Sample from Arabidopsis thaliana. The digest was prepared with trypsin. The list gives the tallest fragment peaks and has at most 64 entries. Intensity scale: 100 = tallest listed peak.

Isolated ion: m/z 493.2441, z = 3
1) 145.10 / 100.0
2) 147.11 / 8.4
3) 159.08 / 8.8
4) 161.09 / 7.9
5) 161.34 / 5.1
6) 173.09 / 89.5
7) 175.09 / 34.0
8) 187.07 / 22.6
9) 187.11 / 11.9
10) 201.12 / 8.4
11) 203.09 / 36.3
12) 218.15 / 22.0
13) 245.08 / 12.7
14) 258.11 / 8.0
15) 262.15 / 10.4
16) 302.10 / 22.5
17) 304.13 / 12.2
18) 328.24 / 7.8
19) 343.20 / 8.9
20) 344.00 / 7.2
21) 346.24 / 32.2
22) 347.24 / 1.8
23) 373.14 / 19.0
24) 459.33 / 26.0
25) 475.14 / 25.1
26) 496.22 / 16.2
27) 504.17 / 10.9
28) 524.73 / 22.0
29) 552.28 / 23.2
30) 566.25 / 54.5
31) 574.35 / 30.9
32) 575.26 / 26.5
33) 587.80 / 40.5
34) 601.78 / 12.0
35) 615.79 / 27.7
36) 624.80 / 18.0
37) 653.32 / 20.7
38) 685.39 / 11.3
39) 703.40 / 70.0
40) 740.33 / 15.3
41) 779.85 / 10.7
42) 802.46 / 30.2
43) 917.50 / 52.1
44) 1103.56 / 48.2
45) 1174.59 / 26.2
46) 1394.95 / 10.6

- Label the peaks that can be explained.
  a2 = 145.10 | y1 = 147.11 | int GE-CO = 159.08 | b2 = 173.09 | int AM-CO = 175.09 | int GE = 187.07 | y2-NH3 = 201.12 | int AM = 203.09 | y2 = 218.15 | int ED = 245.08 | int GED = 302.10 | b3 = 304.13 | y3-H2O = 328.24 | y6-H2O^2+ = 343.20 | y3 = 346.24 | int AGED = 373.14 | y4 = 459.33 | y10^2+ = 552.28 | y5 = 574.35 | y11^2+ = 587.80 | y12^2+ = 653.32 | y6-H2O = 685.39 | y6 = 703.40 | y7 = 802.46 | y8 = 917.50 | y10 = 1103.56 | y11 = 1174.59

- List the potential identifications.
    TAMAGEDVEDIKAK (near certain, 99%)

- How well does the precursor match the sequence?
  The calculated value is m/z 493.2449, and the resulting error is -1.7 ppm.

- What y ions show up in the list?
  y1, y2, y3, y4, y5, y6, y7, y8, y10, y11 and y12.

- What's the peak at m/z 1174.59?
  m/z 1174.59, ion y11, the last 11 residues (AGEDVEDIKAK), charge 1+.